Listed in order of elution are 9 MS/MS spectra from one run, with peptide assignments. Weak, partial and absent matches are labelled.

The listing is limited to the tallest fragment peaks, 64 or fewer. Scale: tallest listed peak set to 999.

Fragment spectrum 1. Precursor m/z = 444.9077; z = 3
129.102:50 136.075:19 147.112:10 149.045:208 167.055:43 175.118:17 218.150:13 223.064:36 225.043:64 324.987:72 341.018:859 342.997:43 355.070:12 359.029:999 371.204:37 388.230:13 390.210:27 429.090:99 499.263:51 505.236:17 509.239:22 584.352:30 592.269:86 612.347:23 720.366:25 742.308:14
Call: unidentified
A peptide near this m/z would explain some peaks: RVDQLKSDQSR [z=3] - 175.118 -> y1+, 371.204 -> b3+, 390.210 -> y3+, 499.263 -> b4+, 505.236 -> y4+, 592.269 -> y5+, 612.347 -> b5+, 720.366 -> y6+

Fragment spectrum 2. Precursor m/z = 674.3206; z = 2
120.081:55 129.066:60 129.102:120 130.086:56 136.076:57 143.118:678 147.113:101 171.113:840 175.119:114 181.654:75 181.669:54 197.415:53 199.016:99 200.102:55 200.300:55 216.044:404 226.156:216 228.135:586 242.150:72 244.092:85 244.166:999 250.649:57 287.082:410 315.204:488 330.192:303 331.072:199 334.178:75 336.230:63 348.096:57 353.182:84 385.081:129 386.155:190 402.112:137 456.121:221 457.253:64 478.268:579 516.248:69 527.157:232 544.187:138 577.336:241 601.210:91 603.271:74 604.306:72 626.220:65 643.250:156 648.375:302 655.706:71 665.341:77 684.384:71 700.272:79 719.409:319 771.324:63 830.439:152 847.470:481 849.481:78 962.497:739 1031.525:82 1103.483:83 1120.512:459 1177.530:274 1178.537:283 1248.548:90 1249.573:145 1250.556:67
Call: unassigned

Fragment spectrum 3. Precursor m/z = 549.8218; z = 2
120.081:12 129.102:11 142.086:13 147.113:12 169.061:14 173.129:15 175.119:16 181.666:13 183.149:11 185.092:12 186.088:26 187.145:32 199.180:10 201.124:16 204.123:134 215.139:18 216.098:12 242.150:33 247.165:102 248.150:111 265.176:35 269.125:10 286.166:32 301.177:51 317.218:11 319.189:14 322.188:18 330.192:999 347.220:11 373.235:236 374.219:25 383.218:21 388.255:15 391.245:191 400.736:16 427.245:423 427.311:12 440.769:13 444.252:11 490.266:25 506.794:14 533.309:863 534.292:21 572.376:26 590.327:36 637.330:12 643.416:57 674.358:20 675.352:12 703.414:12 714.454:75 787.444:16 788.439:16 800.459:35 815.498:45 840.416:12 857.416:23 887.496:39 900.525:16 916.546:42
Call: unknown

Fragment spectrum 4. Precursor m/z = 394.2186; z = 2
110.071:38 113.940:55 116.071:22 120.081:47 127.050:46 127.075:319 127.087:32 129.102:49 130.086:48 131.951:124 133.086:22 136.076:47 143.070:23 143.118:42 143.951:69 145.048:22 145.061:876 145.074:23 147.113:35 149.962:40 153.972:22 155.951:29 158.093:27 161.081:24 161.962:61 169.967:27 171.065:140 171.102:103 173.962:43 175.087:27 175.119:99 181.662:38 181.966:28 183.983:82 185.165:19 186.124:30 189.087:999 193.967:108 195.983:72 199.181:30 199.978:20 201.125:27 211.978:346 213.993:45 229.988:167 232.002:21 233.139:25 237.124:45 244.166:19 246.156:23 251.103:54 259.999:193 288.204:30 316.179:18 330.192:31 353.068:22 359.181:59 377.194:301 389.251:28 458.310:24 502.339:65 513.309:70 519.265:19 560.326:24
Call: unidentified

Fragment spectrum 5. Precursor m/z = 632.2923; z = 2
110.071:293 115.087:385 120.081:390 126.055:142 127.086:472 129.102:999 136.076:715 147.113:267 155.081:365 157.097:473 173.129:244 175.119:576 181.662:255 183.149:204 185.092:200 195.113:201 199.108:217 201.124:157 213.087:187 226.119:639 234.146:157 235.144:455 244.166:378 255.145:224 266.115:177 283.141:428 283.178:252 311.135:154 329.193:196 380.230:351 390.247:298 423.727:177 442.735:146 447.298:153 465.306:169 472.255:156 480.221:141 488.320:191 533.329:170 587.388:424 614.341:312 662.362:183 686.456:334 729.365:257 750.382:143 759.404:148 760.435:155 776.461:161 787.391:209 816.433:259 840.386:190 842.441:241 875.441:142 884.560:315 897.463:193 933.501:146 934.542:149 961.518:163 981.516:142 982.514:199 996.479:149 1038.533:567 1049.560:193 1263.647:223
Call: no peptide assigned
A peptide near this m/z would explain some peaks: AKVEKDPENPTVVLTVR [z=3] - 175.119 -> y1+, 488.320 -> y4+, 587.388 -> y5+, 686.456 -> y6+, 884.560 -> y8+, 897.463 -> b8+

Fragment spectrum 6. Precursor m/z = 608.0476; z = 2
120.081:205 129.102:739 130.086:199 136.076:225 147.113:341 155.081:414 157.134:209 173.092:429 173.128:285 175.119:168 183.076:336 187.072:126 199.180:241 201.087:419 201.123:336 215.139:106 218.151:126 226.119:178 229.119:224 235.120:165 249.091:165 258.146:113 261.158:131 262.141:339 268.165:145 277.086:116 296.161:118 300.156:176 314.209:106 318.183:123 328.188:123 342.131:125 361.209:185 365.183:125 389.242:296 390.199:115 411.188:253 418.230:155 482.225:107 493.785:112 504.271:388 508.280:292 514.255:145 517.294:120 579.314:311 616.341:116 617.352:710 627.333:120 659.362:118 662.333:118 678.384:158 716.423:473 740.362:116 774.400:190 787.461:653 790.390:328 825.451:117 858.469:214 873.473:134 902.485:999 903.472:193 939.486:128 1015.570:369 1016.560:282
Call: no reliable match
A peptide near this m/z would explain some peaks: EAIDAVLDLEK [z=2] - 147.113 -> y1+, 201.087 -> b2+, 389.242 -> y3+, 617.352 -> y5+, 716.423 -> y6+, 787.461 -> y7+, 902.485 -> y8+, 1015.570 -> y9+

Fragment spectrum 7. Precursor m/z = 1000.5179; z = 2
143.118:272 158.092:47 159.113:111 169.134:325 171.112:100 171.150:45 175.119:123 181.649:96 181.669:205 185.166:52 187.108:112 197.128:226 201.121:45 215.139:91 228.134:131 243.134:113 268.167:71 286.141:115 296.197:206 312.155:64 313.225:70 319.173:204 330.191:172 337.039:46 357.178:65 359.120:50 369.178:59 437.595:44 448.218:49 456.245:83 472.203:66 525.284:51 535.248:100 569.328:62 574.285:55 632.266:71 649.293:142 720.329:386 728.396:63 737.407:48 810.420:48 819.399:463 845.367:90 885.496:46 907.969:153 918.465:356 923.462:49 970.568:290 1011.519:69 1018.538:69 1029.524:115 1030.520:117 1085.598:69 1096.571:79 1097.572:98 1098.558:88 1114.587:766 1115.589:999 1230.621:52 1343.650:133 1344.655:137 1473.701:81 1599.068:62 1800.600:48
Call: unidentified
A peptide near this m/z would explain some peaks: AVGIDLGTTNSVVSVLEGGDPVVVANSEGSR [z=3] - 171.112 -> b2+, 175.119 -> y1+, 228.134 -> b3+, 319.173 -> y3+, 448.218 -> y4+, 456.245 -> b5+, 535.248 -> y5+, 569.328 -> b6+, 649.293 -> y6+, 720.329 -> y7+, 819.399 -> y8+, 918.465 -> y9+, 1029.524 -> b11+, 1114.587 -> y11+, 1343.650 -> y14+

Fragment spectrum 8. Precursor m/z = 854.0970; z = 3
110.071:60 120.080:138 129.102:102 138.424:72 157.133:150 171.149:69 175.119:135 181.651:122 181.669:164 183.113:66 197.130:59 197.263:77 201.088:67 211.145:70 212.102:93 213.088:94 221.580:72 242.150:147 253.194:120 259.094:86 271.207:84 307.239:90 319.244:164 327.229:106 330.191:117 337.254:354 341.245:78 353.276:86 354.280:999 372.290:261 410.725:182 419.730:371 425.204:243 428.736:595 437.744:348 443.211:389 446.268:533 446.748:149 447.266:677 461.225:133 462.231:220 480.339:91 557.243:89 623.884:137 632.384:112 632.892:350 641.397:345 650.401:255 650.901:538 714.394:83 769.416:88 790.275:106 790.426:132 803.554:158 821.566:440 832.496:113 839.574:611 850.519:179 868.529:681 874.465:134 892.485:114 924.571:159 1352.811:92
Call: none found

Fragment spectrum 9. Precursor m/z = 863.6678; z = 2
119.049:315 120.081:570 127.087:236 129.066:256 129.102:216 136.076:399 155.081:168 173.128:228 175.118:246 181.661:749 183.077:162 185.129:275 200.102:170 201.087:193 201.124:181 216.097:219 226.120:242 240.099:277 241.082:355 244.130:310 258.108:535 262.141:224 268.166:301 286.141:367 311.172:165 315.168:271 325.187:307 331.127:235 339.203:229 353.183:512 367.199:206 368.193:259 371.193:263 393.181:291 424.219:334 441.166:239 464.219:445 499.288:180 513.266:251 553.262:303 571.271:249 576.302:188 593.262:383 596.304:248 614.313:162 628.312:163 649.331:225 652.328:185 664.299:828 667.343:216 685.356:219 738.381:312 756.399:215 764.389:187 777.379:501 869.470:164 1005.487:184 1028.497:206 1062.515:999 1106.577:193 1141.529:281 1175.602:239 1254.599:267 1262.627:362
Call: not identified
A peptide near this m/z would explain some peaks: EQIAATAAISAGDQSIGDLIAEAMDK [z=3] - 258.108 -> b2+, 262.141 -> y2+, 371.193 -> b3+, 393.181 -> y3+, 464.219 -> y4+, 513.266 -> b5+, 593.262 -> y5+, 614.313 -> b6+, 664.299 -> y6+, 685.356 -> b7+, 777.379 -> y7+, 869.470 -> b9+, 1005.487 -> y9+, 1062.515 -> y10+, 1175.602 -> y11+, 1262.627 -> y12+

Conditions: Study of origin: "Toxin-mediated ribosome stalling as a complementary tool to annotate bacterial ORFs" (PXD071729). The origin of the sample is Mycobacterium tuberculosis H37Rv. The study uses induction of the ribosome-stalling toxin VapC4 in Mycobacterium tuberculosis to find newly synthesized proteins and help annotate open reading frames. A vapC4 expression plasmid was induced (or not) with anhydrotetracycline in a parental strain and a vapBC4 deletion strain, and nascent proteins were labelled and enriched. Protein cleavage by trypsin. Acquisition instrument: Orbitrap Eclipse.